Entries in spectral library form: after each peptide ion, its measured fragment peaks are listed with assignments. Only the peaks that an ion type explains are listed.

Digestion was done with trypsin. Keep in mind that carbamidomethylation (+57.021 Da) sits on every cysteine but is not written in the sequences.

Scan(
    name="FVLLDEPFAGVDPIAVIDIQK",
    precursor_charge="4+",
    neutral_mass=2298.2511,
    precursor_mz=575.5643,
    ions={
    219.151: (94, "a2"),
    247.146: (51, "b2"),
    258.148: (15, "y2-NH3"),
    275.172: (21, "y2"),
    282.180: (32, "int. PIA"),
    316.167: (18, "int. PFA"),
    342.201: (35, "int. LLD"),
    360.229: (42, "b3"),
    399.223: (47, "int. AVID"),
    498.813: (19, "y9++"),
    503.279: (65, "y4"),
    588.343: (47, "b5"),
    616.355: (100, "y5"),
    699.373: (26, "b6-H2O"),
    715.427: (96, "y6"),
    717.385: (62, "b6"),
    786.437: (97, "a7"),
    786.471: (18, "y7"),
    814.444: (55, "b7"),
    899.561: (21, "y8"),
    961.490: (30, "b8"),
    996.625: (19, "y9"),
    1111.656: (18, "y10"),
    1303.660: (42, "b12"),
    1400.719: (31, "b13")
}
)
Probability correct: 99%

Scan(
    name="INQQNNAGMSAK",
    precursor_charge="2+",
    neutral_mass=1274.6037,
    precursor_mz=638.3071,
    ions={
    86.099: (31, "immonium L/I"),
    211.105: (17, "b2-NH3"),
    228.131: (58, "b2"),
    493.246: (100, "y5"),
    564.278: (35, "y6"),
    661.287: (29, "y7-NH3"),
    774.344: (13, "y8-H2O"),
    783.378: (12, "b7"),
    792.380: (59, "y8"),
    903.413: (42, "y9-NH3"),
    920.426: (67, "y9"),
    1031.447: (35, "y10-NH3"),
    1048.481: (65, "y10"),
    1162.507: (23, "y11")
}
)
Probability correct: 99%

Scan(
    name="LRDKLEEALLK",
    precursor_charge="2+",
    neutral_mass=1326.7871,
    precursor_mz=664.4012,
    ions={
    102.055: (16, "immonium E"),
    129.102: (71, "y1-H2O"),
    130.086: (49, "y1-NH3"),
    147.113: (100, "y1"),
    157.134: (6, "int. AL-CO"),
    185.127: (5, "int. AL"),
    201.087: (4, "int. EA"),
    242.185: (12, "y2-H2O"),
    253.165: (12, "b2-NH3"),
    260.196: (68, "y2"),
    270.192: (5, "b2"),
    373.281: (6, "y3"),
    385.218: (13, "b3"),
    444.318: (14, "y4"),
    469.256: (4, "b8-H2O++"),
    478.260: (6, "b8++"),
    513.313: (5, "b4"),
    520.809: (13, "y9-H2O++"),
    525.797: (4, "b9-H2O++"),
    573.359: (6, "y5"),
    591.344: (3, "b10++"),
    626.396: (4, "b5"),
    655.889: (6, "parent-NH3++"),
    755.432: (14, "b6"),
    884.487: (26, "b7"),
    927.523: (5, "a8"),
    955.515: (20, "b8"),
    1068.602: (57, "b9"),
    1153.683: (15, "a10"),
    1181.689: (28, "b10")
}
)
Probability correct: 99%